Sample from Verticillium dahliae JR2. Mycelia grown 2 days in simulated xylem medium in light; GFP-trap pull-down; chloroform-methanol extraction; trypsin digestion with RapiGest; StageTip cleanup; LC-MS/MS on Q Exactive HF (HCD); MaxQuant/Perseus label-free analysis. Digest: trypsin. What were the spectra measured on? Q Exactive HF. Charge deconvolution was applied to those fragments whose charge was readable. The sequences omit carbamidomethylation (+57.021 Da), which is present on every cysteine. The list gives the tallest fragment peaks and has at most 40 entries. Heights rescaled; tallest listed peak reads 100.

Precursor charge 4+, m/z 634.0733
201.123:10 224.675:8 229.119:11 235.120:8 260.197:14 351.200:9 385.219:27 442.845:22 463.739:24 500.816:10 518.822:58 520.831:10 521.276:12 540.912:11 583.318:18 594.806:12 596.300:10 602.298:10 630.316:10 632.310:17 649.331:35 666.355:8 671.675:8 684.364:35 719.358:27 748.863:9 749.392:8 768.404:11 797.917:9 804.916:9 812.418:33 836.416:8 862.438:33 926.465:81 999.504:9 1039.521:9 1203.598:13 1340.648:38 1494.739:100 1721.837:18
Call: VERPTTQNLGPHGFHNVQCTIK
Conf.: 0.99
Mods: only the fixed ones
Elemental formula: C109H173N35O33S
Calculated mass: 2532.2656 Da
Precursor mass error: -0.6 ppm
Share of listed intensity explained: 74%
Bonds covered: 15 of 21
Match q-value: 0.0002
Order not shown by the fragments: V1-E2, P4-T5, G13-F14, N16-V17, C19-T20, I21-K22
Annotation:
201.123 10 a_2
224.675 8 unknown
229.119 11 b_2
235.120 8 internal PH
260.197 14 y_2
351.200 9 unknown
385.219 27 b_3
442.845 22 unknown
463.739 24 b_8^2
500.816 10 unknown
518.822 58 unknown
520.831 10 unknown
521.276 12 y_4
540.912 11 unknown
583.318 18 b_5
594.806 12 unknown
596.300 10 unknown
602.298 10 y_10^2
630.316 10 unknown
632.310 17 y_5-NH3
649.331 35 y_5
666.355 8 b_6-H2O
671.675 8 b_18^3
684.364 35 b_6
719.358 27 y_12^2
748.863 9 unknown
749.392 8 unknown
768.404 11 unknown
797.917 9 unknown
804.916 9 unknown
812.418 33 b_7
836.416 8 b_15^2
862.438 33 y_7
926.465 81 b_8
999.504 9 y_8
1039.521 9 unknown
1203.598 13 y_10
1340.648 38 y_11
1494.739 100 y_13
1721.837 18 y_15